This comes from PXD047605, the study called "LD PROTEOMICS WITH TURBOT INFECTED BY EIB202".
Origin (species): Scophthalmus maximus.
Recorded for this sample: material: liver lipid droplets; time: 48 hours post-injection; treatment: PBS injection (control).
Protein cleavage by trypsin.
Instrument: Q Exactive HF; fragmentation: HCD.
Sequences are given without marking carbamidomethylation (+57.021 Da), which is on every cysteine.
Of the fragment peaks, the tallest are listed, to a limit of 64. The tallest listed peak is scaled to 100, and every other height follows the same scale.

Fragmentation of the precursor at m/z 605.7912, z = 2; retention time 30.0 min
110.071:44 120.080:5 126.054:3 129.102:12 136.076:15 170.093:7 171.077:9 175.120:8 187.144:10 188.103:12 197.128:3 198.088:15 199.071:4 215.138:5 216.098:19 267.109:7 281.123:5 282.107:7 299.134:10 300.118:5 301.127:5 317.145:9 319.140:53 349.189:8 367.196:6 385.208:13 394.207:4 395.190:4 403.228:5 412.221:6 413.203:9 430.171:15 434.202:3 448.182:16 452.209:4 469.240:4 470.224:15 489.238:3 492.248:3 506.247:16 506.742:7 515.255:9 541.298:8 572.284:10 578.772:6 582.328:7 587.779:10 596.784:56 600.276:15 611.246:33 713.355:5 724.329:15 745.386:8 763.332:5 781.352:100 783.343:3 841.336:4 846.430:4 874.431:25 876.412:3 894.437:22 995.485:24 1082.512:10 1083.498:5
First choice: QSTLGLYEHY
How sure: 0.99
Modified residues: none | Formula: C55H79N13O18 | Bond coverage: 9 of 9 | Termini: one end was not made by the enzyme | Order not fixed by the main ion series: none
Labelled peaks:
110.071 44 H immonium
120.080 5 none
126.054 3 none
129.102 12 none
136.076 15 Y immonium
170.093 7 none
171.077 9 none
175.120 8 none
187.144 10 TL-CO internal
188.103 12 a2
197.128 3 TL-H2O internal
198.088 15 b2-H2O
199.071 4 b2-NH3
215.138 5 TL internal
216.098 19 b2
267.109 7 EH internal
281.123 5 none
282.107 7 none
299.134 10 b3-H2O
300.118 5 b3-NH3
301.127 5 y2-H2O
317.145 9 b3
319.140 53 y2
349.189 8 none
367.196 6 none
385.208 13 none
394.207 4 none
395.190 4 none
403.228 5 none
412.221 6 b4-H2O
413.203 9 b4-NH3
430.171 15 y3-H2O
434.202 3 none
448.182 16 y3
452.209 4 none
469.240 4 b5-H2O
470.224 15 b5-NH3
489.238 3 y8-H2O++
492.248 3 none
506.247 16 b9-H2O++
506.742 7 b9-NH3++
515.255 9 b9++
541.298 8 none
572.284 10 none
578.772 6 none
582.328 7 b6-H2O
587.779 10 none
596.784 56 precursor-H2O++
600.276 15 none
611.246 33 y4
713.355 5 none
724.329 15 y5
745.386 8 b7-H2O
763.332 5 none
781.352 100 y6
783.343 3 none
841.336 4 none
846.430 4 none
874.431 25 b8-H2O
876.412 3 none
894.437 22 y7
995.485 24 y8
1082.512 10 y9
1083.498 5 none